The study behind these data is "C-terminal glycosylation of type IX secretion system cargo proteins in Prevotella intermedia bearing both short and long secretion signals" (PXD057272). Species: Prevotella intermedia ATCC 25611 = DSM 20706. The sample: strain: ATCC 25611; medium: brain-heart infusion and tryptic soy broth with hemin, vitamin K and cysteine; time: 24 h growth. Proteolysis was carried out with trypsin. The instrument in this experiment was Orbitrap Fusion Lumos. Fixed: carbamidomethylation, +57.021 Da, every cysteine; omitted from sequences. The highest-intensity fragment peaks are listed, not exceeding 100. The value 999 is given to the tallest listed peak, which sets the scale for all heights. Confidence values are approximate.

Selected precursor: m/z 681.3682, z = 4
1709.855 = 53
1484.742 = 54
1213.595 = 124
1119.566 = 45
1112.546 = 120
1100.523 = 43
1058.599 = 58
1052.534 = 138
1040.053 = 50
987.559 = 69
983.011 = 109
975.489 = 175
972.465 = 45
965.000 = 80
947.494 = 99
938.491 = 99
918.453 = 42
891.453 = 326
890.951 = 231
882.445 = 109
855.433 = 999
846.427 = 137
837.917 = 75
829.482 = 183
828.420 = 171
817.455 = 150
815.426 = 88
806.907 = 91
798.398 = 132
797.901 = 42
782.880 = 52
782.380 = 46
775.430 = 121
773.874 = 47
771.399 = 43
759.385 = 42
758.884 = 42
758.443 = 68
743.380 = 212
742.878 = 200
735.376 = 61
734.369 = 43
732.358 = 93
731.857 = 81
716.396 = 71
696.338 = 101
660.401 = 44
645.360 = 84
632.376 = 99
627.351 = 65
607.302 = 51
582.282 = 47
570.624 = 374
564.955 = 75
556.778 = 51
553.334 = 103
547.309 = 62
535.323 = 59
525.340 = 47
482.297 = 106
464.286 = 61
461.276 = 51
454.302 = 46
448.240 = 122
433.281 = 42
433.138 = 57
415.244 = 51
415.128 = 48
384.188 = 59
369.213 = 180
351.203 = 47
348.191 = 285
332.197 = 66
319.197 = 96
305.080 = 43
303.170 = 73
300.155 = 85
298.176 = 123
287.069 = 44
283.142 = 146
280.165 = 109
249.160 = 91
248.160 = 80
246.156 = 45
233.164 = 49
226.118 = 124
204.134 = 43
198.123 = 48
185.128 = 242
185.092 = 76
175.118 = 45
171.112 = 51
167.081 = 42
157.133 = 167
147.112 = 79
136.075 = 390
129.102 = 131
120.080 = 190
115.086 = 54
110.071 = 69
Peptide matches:
* LAFLP(+15.99)SLALAPQGTITHFGSHVEATK (confidence 40%)
Measured neutral mass: 2721.444 Da
Ion assignments:
110.071 immonium H
120.080 immonium F
129.102 y1-H2O+
147.112 y1+
157.133 a2+
185.128 b2+
198.123 PQ-CO internal
226.118 PQ internal
248.160 y2+
283.142 PQG internal
300.155 VEA internal
319.197 y3+
332.197 b3+
384.188 PQGT internal
448.240 y4+
547.309 y5+
556.778 y10++
570.624 y16+++
607.302 y11++
627.351 b6-H2O+
645.360 b6+
734.369 y14-NH3++
742.878 y14++
743.380 y14++ M+1
758.443 b7+
771.399 y7+
797.901 y15-H2O++
798.398 y15-NH3++
806.907 y15++
828.420 y8+
829.482 b8+
846.427 y16-H2O++
855.433 y16++
882.445 y17-NH3++
890.951 y17++
891.453 y17++ M+1
938.491 y18-H2O++
947.494 y18++
975.489 y9+
983.011 y19++
1112.546 y10+
1213.595 y11+
1484.742 y14+
1709.855 y16+